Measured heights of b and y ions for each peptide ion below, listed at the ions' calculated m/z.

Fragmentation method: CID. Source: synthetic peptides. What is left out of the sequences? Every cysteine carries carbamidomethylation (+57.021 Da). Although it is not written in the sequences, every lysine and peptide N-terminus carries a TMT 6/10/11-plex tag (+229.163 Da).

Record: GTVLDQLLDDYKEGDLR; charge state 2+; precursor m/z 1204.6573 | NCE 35
[388.239:0.040] [b2]
[460.251:0.060] [y4]
[487.308:0.120] [b3]
[589.294:0.030] [y5]
[600.392:0.120] [b4]
[612.825:0.040] [y8^2]
[670.338:0.010] [y9^2]
[715.419:0.980] [b5]
[726.880:0.010] [y10^2]
[843.477:0.120] [b6]
[847.452:0.170] [y12^2]
[904.965:0.060] [y13^2]
[910.514:0.020] [b12^2]
[946.552:0.050] [y6]
[956.561:0.170] [b7]
[961.507:0.030] [y14^2]
[1003.546:0.020] [b14^2]
[1011.041:0.010] [y15^2]
[1061.059:0.030] [b15^2]
[1061.565:0.210] [y16^2]
[1069.646:0.150] [b8]
[1109.615:1.000] [y7]
[1117.601:0.190] [b16^2]
[1184.672:0.550] [b9]
[1224.642:0.590] [y8]
[1299.699:0.650] [b10]
[1339.669:0.100] [y9]
[1452.753:0.090] [y10]
[1462.763:0.060] [b11]
[1565.837:0.070] [y11]
[1693.896:0.160] [y12]
[1808.923:0.080] [y13]
[1820.021:0.020] [b12]
[1922.007:0.030] [y14]
[1949.063:0.060] [b13]

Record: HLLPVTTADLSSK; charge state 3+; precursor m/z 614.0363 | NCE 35
[376.276:0.680] [y1]
[395.263:0.030] [b5^2]
[445.787:0.020] [b6^2]
[463.308:0.760] [y2]
[475.771:0.020] [y7^2]
[480.313:0.010] [b2]
[496.311:0.030] [b7^2]
[550.340:0.890] [y3]
[589.343:1.000] [b9^2]
[593.397:0.190] [b3]
[645.885:0.940] [b10^2]
[663.424:0.110] [y4]
[680.898:0.150] [y11^2]
[689.401:0.880] [b11^2]
[690.450:0.700] [b4]
[732.917:0.300] [b12^2]
[778.451:0.230] [y5]
[789.518:0.050] [b5]
[849.488:0.040] [y6]
[890.566:0.030] [b6]
[950.536:0.010] [y7]
[1051.583:0.010] [y8]
[1062.651:0.010] [b8]
[1177.678:0.020] [b9]

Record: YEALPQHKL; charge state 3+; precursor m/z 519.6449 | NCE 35
[313.713:0.180] [y3^2]
[377.742:0.010] [y4^2]
[482.811:0.070] [y6^2]
[522.276:0.110] [b2]
[534.787:0.140] [b7^2]
[593.313:0.470] [b3]
[626.419:0.690] [y3]
[706.397:1.000] [b4]
[754.477:0.080] [y4]
[851.530:0.100] [y5]
[931.509:0.310] [b6]

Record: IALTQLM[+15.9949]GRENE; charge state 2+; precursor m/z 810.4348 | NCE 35
[343.254:0.300] [b1]
[376.156:0.020] [y6^2]
[391.146:0.010] [y3]
[414.291:0.270] [b2]
[432.698:0.110] [y7^2]
[527.375:0.340] [b3]
[547.247:0.030] [y4]
[604.269:0.190] [y5]
[615.366:0.150] [b9^2]
[628.423:0.200] [b4]
[639.311:0.040] [y11^2]
[679.887:0.220] [b10^2]
[736.908:1.000] [b11^2]
[751.304:0.120] [y6]
[756.482:0.390] [b5]
[864.388:0.100] [y7]
[869.566:0.240] [b6]
[992.447:0.070] [y8]
[1016.601:0.150] [b7]
[1073.623:0.030] [b8]
[1093.494:0.180] [y9]
[1206.578:0.140] [y10]
[1229.724:0.020] [b9]
[1277.615:0.190] [y11]

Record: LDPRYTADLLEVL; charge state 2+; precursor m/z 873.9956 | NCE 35
[343.254:0.030] [b1]
[458.281:0.880] [b2]
[581.309:0.090] [b8^2]
[637.851:0.020] [b9^2]
[694.393:0.060] [b10^2]
[758.914:0.380] [b11^2]
[808.448:0.370] [b12^2]
[1161.610:0.030] [b8]
[1274.694:0.010] [b9]
[1289.710:1.000] [y11]
[1387.778:0.020] [b10]
[1516.821:0.020] [b11]

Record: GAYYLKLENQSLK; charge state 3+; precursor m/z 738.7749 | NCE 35
[287.192:0.056] [b1]
[358.229:0.069] [b2]
[376.276:0.375] [y1]
[474.272:0.083] [y6^2]
[489.360:0.097] [y2]
[521.292:0.153] [b3]
[530.814:0.014] [y7^2]
[576.392:0.264] [y3]
[577.852:0.472] [b6^2]
[634.394:0.375] [b7^2]
[684.355:0.236] [b4]
[698.916:1.000] [b8^2]
[704.450:0.125] [y4]
[709.443:0.208] [y8^2]
[755.937:0.431] [b9^2]
[765.985:0.125] [y9^2]
[797.440:0.181] [b5]
[818.493:0.514] [y5]
[819.966:0.361] [b10^2]
[847.516:0.236] [y10^2]
[863.482:0.389] [b11^2]
[920.024:0.306] [b12^2]
[929.048:0.361] [y11^2]
[947.536:0.236] [y6]
[964.567:0.153] [y12^2]
[1060.620:0.236] [y7]
[1154.697:0.042] [b6]
[1267.781:0.014] [b7]
[1396.824:0.028] [b8]
[1417.878:0.028] [y8]

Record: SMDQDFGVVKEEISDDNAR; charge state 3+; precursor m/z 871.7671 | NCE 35
[317.202:0.040] [b1]
[360.199:0.300] [y3]
[448.243:0.050] [b2]
[475.226:0.370] [y4]
[563.270:0.590] [b3]
[590.253:0.050] [y5]
[677.285:0.130] [y6]
[691.328:0.050] [b4]
[752.894:0.140] [y11^2]
[790.369:0.200] [y7]
[802.428:0.060] [y12^2]
[806.355:0.720] [b5]
[830.939:0.120] [y13^2]
[847.945:0.220] [b11^2]
[904.473:1.000] [y14^2]
[912.466:0.230] [b12^2]
[919.412:0.120] [y8]
[953.424:0.100] [b6]
[961.987:0.050] [y15^2]
[969.008:0.010] [b13^2]
[1010.445:0.120] [b7]
[1012.524:0.090] [b14^2]
[1026.016:0.520] [y16^2]
[1048.454:0.130] [y9]
[1070.038:0.720] [b15^2]
[1083.529:0.100] [y17^2]
[1109.513:0.130] [b8]
[1127.551:0.810] [b16^2]
[1149.049:0.040] [y18^2]
[1184.573:0.160] [b17^2]
[1208.582:0.090] [b9]
[1220.091:0.180] [b18^2]
[1405.712:0.060] [y10]
[1504.781:0.040] [y11]
[1807.939:0.020] [y14]

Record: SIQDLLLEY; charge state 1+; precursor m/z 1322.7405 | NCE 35
[430.286:0.078] [b2]
[558.345:0.177] [b3]
[673.372:1.000] [b4]
[786.456:0.667] [b5]
[899.540:0.980] [b6]
[1012.624:0.627] [b7]
[1141.667:0.726] [b8]

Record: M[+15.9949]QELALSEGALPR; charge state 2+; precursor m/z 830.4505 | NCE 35
[272.172:0.130] [y2]
[377.206:0.100] [b1]
[385.256:0.080] [y3]
[456.293:0.030] [y4]
[505.264:0.050] [b2]
[513.314:1.000] [y5]
[634.307:0.220] [b3]
[642.357:0.130] [y6]
[729.389:0.370] [y7]
[747.391:0.170] [b4]
[818.428:0.200] [b5]
[842.473:0.220] [y8]
[913.510:0.350] [y9]
[931.512:0.300] [b6]
[1018.544:0.080] [b7]
[1026.594:0.570] [y10]
[1147.587:0.370] [b8]
[1155.637:0.220] [y11]
[1204.608:0.030] [b9]
[1275.645:0.150] [b10]
[1283.695:0.370] [y12]
[1388.729:0.250] [b11]
[1485.782:0.020] [b12]

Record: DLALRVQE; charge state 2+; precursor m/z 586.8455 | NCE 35
[276.119:0.030] [y2]
[345.197:0.500] [b1]
[358.208:0.020] [y6^2]
[375.187:0.030] [y3]
[399.755:0.430] [b5^2]
[414.751:0.010] [y7^2]
[449.290:0.210] [b6^2]
[458.281:0.250] [b2]
[513.319:1.000] [b7^2]
[529.318:0.570] [b3]
[531.289:0.100] [y4]
[642.402:0.270] [b4]
[644.373:0.110] [y5]
[715.410:0.240] [y6]
[798.503:0.060] [b5]
[828.494:0.590] [y7]
[897.572:0.030] [b6]
[1025.630:0.010] [b7]

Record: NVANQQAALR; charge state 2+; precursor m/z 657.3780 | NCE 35
[288.203:0.114] [y2]
[344.213:0.628] [b1]
[359.240:0.171] [y3]
[400.722:0.057] [y7^2]
[430.277:0.200] [y4]
[443.282:0.914] [b2]
[514.319:0.743] [b3]
[558.336:0.486] [y5]
[628.362:0.857] [b4]
[686.394:0.200] [y6]
[756.420:0.600] [b5]
[800.437:0.371] [y7]
[871.474:1.000] [y8]
[884.479:0.371] [b6]
[955.516:0.428] [b7]
[970.543:0.714] [y9]
[1026.553:0.543] [b8]
[1139.637:0.400] [b9]

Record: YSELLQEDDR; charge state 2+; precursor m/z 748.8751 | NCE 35
[290.146:0.460] [y2]
[388.183:0.010] [y6^2]
[393.234:0.110] [b1]
[405.173:0.080] [y3]
[480.266:0.050] [b2]
[534.215:0.030] [y4]
[609.308:0.220] [b3]
[662.274:0.060] [y5]
[722.392:0.250] [b4]
[775.358:0.080] [y6]
[835.476:0.280] [b5]
[888.442:0.190] [y7]
[963.535:0.190] [b6]
[1017.485:0.060] [y8]
[1092.578:0.180] [b7]
[1104.517:0.210] [y9]
[1207.604:1.000] [b8]
[1322.631:0.420] [b9]

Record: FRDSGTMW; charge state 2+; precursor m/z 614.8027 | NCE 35
[205.097:0.180] [y1]
[336.138:0.160] [y2]
[368.203:0.070] [b4^2]
[377.239:0.130] [b1]
[396.714:0.050] [b5^2]
[437.185:0.020] [y3]
[447.238:0.340] [b6^2]
[494.207:0.020] [y4]
[512.758:1.000] [b7^2]
[533.340:0.060] [b2]
[581.239:0.150] [y5]
[648.367:0.580] [b3]
[735.399:0.030] [b4]
[792.420:0.050] [b5]
[852.367:0.060] [y7]
[893.468:0.200] [b6]
[1024.508:0.350] [b7]

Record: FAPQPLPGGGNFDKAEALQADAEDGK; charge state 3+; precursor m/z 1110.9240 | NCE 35
[376.276:0.032] [y1]
[377.239:0.168] [b1]
[432.219:0.032] [y6^2]
[433.297:0.621] [y2]
[448.276:0.379] [b2]
[545.328:0.021] [b3]
[548.324:0.105] [y3]
[673.387:0.326] [b4]
[677.367:0.053] [y4]
[748.404:0.589] [y5]
[770.440:0.032] [b5]
[863.431:0.158] [y6]
[883.524:0.484] [b6]
[902.496:1.000] [y13^2]
[934.468:0.179] [y7]
[943.022:0.074] [b14^2]
[960.010:0.042] [y14^2]
[978.541:0.074] [b15^2]
[980.577:0.021] [b7]
[1033.544:0.042] [y15^2]
[1037.598:0.032] [b8]
[1043.062:0.263] [b16^2]
[1062.526:0.126] [y8]
[1078.581:0.126] [b17^2]
[1090.565:0.032] [y16^2]
[1094.620:0.021] [b9]
[1119.076:0.032] [y17^2]
[1135.123:0.189] [b18^2]
[1147.587:0.063] [y18^2]
[1151.641:0.032] [b10]
[1175.611:0.158] [y9]
[1199.152:0.147] [b19^2]
[1224.624:0.737] [y20^2]
[1234.671:0.095] [b20^2]
[1246.648:0.221] [y10]
[1265.684:0.032] [b11]
[1281.166:0.042] [y21^2]
[1292.184:0.547] [b21^2]
[1327.703:0.105] [b22^2]
[1329.692:0.516] [y22^2]
[1375.690:0.095] [y11]
[1392.224:0.168] [b23^2]
[1393.722:0.042] [y23^2]
[1412.752:0.053] [b12]
[1442.248:0.800] [y24^2]
[1446.727:0.095] [y12]
[1449.737:0.790] [b24^2]
[1477.767:0.326] [y25^2]
[1527.779:0.442] [b13]
[1803.985:0.105] [y13]
[1919.012:0.021] [y14]